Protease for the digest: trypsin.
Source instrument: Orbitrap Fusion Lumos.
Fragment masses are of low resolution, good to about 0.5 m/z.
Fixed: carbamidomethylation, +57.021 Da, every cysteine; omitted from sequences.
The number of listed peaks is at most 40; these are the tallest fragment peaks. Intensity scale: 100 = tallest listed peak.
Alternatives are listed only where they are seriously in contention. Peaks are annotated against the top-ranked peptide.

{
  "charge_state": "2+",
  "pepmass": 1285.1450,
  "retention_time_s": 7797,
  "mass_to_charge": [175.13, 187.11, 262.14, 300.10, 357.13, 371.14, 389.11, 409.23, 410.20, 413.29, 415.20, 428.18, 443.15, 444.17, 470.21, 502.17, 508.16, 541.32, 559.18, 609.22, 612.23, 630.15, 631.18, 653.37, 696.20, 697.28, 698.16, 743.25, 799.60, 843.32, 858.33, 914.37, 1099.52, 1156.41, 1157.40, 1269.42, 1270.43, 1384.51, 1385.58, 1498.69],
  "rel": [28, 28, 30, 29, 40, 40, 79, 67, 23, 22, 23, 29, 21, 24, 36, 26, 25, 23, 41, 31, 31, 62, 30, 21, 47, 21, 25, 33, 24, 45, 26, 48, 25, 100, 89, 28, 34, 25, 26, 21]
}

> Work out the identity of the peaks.
y1+ +R 175.13
y2+ +S 262.14
y3+ +F 409.23
y4+ +V 508.16
y5+ +T 609.22
y6+ +S 696.20
y7+ +F 843.32
y8+ +A 914.37
y10+ +NA 1099.52
y11+ +G 1156.41
y12+ +I 1269.42
y13+ +D 1384.51
b2+ +AD 187.11
b4+ +SD 389.11
b5+ +I 502.17
b6+ +G 559.18
b7+ +A 630.15
b8+ +L 743.25
b9+ +D 858.33
b4-H2O+ 371.14
b6-H2O+ 541.32
b7-H2O+ 612.23
a14+ 1385.58
y3+ isotope 410.20
b7+ isotope 631.18
y6+ isotope 697.28
y11+ isotope 1157.40

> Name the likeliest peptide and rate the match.
ADSDIGALDLTLDIGNAAFSTVFSR
Estimated confidence: 99%

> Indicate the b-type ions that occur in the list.
b2, b4, b5, b6, b7, b8 and b9.

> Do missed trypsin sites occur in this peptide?
Count: 0.